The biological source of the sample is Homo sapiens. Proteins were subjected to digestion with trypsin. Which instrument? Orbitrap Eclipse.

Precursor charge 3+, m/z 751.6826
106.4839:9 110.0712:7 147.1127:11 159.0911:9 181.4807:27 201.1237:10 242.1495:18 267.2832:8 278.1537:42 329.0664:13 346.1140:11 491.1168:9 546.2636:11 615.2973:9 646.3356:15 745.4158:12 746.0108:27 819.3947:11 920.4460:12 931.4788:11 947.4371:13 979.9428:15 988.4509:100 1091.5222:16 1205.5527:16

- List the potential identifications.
  RPETMFGQTNC[+57.0215]WVRPDMK, 99%

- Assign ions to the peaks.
  m/z 147.1127: y1
m/z 159.0911: imm. W
m/z 278.1537: y2
m/z 546.2636: y8++
m/z 615.2973: b5
m/z 646.3356: y5
m/z 745.4158: y6
m/z 746.0108: prec-NH3+++
m/z 819.3947: b7
m/z 931.4788: y7
m/z 947.4371: b8
m/z 979.9428: b16-NH3++
m/z 988.4509: b16++
m/z 1091.5222: y8
m/z 1205.5527: y9

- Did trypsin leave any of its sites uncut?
  There are none.

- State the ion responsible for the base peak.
  The peak at m/z 988.4509 comes from b16++, that is, the first 16 residues (RPETMFGQTNCWVRPD), charge 2+.

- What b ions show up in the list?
  b5, b7, b8 and b16.

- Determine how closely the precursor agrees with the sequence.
  The theoretical value, m/z 751.6836, yields a relative error of -1.3 ppm.